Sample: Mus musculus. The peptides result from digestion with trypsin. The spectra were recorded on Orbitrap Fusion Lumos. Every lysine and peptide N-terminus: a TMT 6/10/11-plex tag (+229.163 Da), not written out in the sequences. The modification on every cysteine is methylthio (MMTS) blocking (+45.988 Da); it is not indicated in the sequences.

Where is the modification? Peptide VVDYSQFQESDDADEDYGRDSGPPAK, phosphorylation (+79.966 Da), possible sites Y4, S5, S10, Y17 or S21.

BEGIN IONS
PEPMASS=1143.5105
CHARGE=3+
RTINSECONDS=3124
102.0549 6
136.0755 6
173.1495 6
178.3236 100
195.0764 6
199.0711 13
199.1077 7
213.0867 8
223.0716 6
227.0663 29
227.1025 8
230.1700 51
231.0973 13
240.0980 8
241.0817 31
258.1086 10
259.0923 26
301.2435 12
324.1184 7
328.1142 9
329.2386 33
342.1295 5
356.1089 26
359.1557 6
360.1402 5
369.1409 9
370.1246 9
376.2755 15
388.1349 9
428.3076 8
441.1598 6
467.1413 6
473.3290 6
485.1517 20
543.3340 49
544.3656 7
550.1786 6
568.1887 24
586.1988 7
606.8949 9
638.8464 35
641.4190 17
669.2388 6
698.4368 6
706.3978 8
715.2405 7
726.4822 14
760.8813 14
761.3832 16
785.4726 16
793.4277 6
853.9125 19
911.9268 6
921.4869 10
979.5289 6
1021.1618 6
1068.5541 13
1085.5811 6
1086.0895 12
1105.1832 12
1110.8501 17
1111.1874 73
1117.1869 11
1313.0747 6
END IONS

The location is S10: VVDYSQFQES[+79.9663]DDADEDYGRDSGPPAK. Judged by b5 at 793.4277, b6 at 921.4869 and b7 at 1068.5541, the fit is to S10 and not to S5. S10, not Y4, is consistent with b4 at 706.3978, b6 at 921.4869 and b7 at 1068.5541. There is a fit between y10(2+) at 638.8464, y12(2+) at 760.8813 and y14(2+) at 853.9125 and S10, and none between y10(2+) at 638.8464, y12(2+) at 760.8813 and y14(2+) at 853.9125 and Y17.

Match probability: 98%
Peaks accounted for:
y1 +K: 376.2755
y3 +PA: 544.3656
y4 +P: 641.4190
y5 +G: 698.4368
y6 +S: 785.4726
y10(2+): 638.8464
y12(2+) +ED: 760.8813
y14(2+) +AD: 853.9125
b1 +V: 329.2386
b2 +V: 428.3076
b3 +D: 543.3340
b4 +Y: 706.3978
b5 +S: 793.4277
b6 +Q: 921.4869
b7 +F: 1068.5541
y22-98(2+): 1313.0747
a1: 301.2435
parent-98(3+): 1110.8501
imm(E): 102.0549
imm(Y): 136.0755
tag ion: 230.1700
y12(2+) iso1: 761.3832